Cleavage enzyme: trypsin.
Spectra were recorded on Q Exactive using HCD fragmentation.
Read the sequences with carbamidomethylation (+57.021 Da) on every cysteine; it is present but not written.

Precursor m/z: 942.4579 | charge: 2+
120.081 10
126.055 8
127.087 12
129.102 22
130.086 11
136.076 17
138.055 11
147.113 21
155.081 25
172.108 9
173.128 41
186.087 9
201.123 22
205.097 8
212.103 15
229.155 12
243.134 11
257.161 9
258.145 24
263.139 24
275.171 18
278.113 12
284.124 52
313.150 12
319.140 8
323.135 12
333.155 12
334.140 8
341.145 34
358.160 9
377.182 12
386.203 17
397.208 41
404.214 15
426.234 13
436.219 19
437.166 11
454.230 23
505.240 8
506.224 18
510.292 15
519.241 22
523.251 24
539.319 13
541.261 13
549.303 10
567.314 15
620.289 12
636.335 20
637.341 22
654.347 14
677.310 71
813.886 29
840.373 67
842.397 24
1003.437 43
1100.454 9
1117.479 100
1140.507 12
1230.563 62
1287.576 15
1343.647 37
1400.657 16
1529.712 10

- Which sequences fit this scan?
  SLGPGELINYYGTDEQK, almost certain

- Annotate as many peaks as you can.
  127.087 is int(GP-CO); 129.102 is y1-H2O+; 130.086 is y1-NH3+; 136.076 is immonium Y; 147.113 is y1+; 155.081 is int(GP); 173.128 is a2+; 201.123 is b2+; 212.103 is int(GPG); 243.134 is int(EL); 257.161 is y2-H2O+; 258.145 is b3+; 275.171 is y2+; 278.113 is int(NY); 284.124 is int(PGE); 341.145 is int(GPGE); 386.203 is y3-H2O+; 397.208 is int(PGEL); 404.214 is y3+; 437.166 is int(YGTD); 510.292 is int(PGELI); 519.241 is y4+; 523.251 is b6-H2O+; 541.261 is b6+; 620.289 is y5+; 636.335 is b7-H2O+; 654.347 is b7+; 677.310 is y6+; 813.886 is y14++; 840.373 is y7+; 842.397 is y15++; 1003.437 is y8+; 1100.454 is y9-NH3+; 1117.479 is y9+; 1230.563 is y10+; 1343.647 is y11+; 1529.712 is y13+

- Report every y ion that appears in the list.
  y1, y2, y3, y4, y5, y6, y7, y8, y9, y10, y11, y13, y14 and y15.

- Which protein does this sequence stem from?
  Acyl-coenzyme A dehydrogenase (JBK99_11720, A0A4Q5N720), residues 207 to 223 (other genes whose proteins hold it: 4).

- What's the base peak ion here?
  m/z 1117.479 is labelled y9+, which refers to the last 9 residues (NYYGTDEQK), charge 1+.